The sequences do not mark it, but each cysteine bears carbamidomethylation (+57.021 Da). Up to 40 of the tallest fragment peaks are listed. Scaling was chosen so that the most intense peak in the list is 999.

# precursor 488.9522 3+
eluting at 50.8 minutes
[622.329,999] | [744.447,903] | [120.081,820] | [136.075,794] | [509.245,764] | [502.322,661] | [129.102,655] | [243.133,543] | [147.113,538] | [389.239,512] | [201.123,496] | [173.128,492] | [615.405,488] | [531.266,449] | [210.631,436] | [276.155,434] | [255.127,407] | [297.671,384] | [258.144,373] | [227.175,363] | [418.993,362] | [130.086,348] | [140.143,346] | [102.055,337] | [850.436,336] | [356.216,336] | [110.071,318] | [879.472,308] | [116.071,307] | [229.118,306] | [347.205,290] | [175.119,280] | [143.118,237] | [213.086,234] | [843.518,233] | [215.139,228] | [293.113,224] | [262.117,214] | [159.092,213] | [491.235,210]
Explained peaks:
ion	m/z
y1	147.11
y2	276.16
y3	389.24
y4	502.32
y5	615.41
y6	744.45
y7	843.52
b5	509.25
b5++	255.13
b6	622.33
b8	850.44
y1-H2O	129.10
y1-NH3	130.09
y2-H2O	258.14
b5-H2O	491.24
int. DI-CO	201.12
int. EL-CO	215.14
int. LL	227.18
int. DI	229.12
int. EL	243.13
int. ELL	356.22
immonium E	102.06
immonium H	110.07
Possible identities:
  KGHADIVELLLEK: confident, 99%
Modified residues: none | Molecular formula: C66H113N17O20 | Calculated monoisotopic mass: 1463.8348 Da | Precursor mass error: -0.0 ppm | Cleavages seen: 8 of 12 | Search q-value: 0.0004 | From protein: Osteoclast-stimulating factor 1 (LOC116295876, A0A6P8I444) | Neutral mass: 1463.835 Da | Termini: one end was not made by the enzyme | Order not fixed by the main ion series: K1-D5

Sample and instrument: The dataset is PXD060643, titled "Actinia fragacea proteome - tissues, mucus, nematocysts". Sample species: Actinia fragacea. Conditions of this sample: extract: SDT buffer protein extract, trypsin digest. Peptides were produced with trypsin as the protease. The experiment used Q Exactive HF as its mass spectrometer.